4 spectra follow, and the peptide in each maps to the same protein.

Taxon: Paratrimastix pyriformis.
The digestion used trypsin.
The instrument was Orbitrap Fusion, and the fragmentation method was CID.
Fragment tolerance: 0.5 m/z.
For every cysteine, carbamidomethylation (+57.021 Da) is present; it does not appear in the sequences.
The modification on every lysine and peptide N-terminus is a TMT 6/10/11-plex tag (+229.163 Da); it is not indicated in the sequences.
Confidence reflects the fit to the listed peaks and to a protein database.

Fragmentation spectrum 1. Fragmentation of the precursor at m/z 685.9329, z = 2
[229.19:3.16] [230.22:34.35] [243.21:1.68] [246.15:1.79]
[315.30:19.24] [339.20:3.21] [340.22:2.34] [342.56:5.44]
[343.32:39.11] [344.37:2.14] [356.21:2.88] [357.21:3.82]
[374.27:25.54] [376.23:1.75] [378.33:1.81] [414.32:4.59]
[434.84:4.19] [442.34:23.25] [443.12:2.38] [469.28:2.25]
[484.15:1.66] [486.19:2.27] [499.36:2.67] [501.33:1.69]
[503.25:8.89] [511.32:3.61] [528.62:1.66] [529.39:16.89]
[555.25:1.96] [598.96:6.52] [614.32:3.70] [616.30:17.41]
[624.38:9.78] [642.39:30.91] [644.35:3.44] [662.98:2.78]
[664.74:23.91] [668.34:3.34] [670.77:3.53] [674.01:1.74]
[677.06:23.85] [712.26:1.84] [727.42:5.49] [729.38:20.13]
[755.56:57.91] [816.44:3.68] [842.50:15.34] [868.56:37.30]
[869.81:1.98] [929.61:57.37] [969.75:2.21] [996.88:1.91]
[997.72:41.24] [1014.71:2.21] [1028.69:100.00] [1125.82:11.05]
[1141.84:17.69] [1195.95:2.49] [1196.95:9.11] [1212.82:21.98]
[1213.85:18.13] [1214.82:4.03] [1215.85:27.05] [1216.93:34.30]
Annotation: y2 = 246.15, y3 = 374.27, y4 = 503.25, y5 = 616.30, y6 = 729.38, y7 = 842.50, y8 = 929.61, y9 = 1028.69, b1 = 343.32, b2 = 442.34, b3 = 529.39, b4 = 642.39, b5 = 755.56, b6 = 868.56, b7 = 997.72, b8 = 1125.82, b9 = 1196.95, y2-NH3 = 229.19, y3-NH3 = 357.21, y4-NH3 = 486.19, b3-H2O = 511.32, b4-H2O = 624.38, a1 = 315.30, a2 = 414.32, a7 = 969.75, precursor-H2O++ = 677.06
Candidate peptides:
  IVSLLLEQAR [0.99]

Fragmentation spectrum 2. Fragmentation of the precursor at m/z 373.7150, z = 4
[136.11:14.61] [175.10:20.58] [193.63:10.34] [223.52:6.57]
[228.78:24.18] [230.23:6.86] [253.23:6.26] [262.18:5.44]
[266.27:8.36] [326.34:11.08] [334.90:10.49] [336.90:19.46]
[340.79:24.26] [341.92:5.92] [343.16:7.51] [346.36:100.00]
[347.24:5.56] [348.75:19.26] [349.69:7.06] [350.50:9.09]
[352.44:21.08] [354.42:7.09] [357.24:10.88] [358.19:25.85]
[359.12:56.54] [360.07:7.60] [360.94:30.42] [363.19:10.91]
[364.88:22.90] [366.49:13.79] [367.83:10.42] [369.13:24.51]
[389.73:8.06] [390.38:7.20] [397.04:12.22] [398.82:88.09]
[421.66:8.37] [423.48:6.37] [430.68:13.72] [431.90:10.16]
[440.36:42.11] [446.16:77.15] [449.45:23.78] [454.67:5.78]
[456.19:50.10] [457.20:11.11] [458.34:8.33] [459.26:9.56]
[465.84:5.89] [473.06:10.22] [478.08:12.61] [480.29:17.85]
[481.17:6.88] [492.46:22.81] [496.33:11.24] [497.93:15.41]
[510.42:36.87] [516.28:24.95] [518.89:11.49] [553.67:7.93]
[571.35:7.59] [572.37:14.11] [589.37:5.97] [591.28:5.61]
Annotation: y1 = 175.10, y2 = 262.18, y3 = 359.12, y4 = 456.19, y7++ = 398.82, y8++ = 480.29, y9++ = 553.67, b1++ = 193.63, b3++ = 348.75, b6++ = 518.89, b6+++ = 346.36, b2-NH3 = 516.28, a1 = 358.19, b9+++ or b5++ = 440.36, Y immonium = 136.11, y3 iso1 = 360.07, y4 iso1 = 457.20
Candidate peptides:
  RFYPSRPPSR [0.99]

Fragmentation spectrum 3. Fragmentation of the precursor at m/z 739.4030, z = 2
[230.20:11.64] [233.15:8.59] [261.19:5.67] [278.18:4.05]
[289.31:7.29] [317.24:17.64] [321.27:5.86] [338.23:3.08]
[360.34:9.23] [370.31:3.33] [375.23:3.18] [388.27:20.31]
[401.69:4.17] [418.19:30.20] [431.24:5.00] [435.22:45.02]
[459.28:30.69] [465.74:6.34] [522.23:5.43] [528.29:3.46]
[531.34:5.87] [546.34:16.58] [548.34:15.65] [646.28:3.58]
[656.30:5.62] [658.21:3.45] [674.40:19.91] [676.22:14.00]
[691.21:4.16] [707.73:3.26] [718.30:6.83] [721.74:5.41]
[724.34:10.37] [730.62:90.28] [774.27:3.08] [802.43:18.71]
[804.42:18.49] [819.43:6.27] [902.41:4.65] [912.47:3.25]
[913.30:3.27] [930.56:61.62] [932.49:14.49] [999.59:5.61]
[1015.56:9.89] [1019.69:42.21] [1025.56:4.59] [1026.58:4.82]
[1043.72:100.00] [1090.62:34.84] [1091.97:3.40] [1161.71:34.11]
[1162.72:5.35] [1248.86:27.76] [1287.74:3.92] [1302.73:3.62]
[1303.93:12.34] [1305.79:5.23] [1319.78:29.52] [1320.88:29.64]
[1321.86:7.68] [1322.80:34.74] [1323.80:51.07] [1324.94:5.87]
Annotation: y2 = 338.23, y3 = 435.22, y4 = 548.34, y5 = 676.22, y6 = 804.42, y7 = 932.49, y8 = 1019.69, y9 = 1090.62, y10 = 1161.71, b1 = 317.24, b2 = 388.27, b3 = 459.28, b4 = 546.34, b5 = 674.40, b6 = 802.43, b7 = 930.56, b8 = 1043.72, y2-NH3 = 321.27, y4-NH3 = 531.34, b2-H2O = 370.31, b4-H2O = 528.29, b5-H2O = 656.30, b7-H2O = 912.47, b8-H2O = 1025.56, b8-NH3 = 1026.58, a1 = 289.31, a2 = 360.34, a3 = 431.24, a8 = 1015.56, precursor-H2O++ = 730.62, y10 iso1 = 1162.72
Candidate peptides:
  SAASQQQLPYR [0.99]

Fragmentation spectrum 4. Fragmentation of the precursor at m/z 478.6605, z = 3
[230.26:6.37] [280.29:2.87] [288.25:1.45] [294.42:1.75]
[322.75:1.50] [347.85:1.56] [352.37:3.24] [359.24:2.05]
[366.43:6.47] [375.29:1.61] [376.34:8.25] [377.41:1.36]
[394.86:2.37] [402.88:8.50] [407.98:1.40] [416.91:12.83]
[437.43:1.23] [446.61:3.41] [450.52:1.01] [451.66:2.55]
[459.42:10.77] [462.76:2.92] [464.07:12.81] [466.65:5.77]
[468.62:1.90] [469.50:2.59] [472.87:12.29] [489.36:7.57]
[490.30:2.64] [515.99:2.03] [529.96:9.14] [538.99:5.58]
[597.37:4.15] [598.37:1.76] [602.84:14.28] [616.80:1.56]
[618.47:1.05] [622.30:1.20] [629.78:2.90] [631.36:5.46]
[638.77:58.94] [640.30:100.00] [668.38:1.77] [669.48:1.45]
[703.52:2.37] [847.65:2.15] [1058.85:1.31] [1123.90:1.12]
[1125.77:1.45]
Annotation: y1 = 376.34, y2 = 489.36, y3 = 602.84, y4++ = 352.37, y6 = 847.65, b3++ = 366.43, b4++ = 416.91, b6++ = 529.96, y1-NH3 = 359.24, precursor-H2O+++ = 472.87, y1 iso1 = 377.41, y2 iso1 = 490.30
Candidate peptides:
  KGSTLLK [0.99]

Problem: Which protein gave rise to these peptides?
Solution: PH domain-containing protein (PAPYR_4931, A0ABQ8UIS6).

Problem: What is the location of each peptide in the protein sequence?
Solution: KGSTLLK (24-30), IVSLLLEQAR (190-199), SAASQQQLPYR (224-234), RFYPSRPPSR (450-459).

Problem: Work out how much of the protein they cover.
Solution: In residues: 38 of 525, or 7%.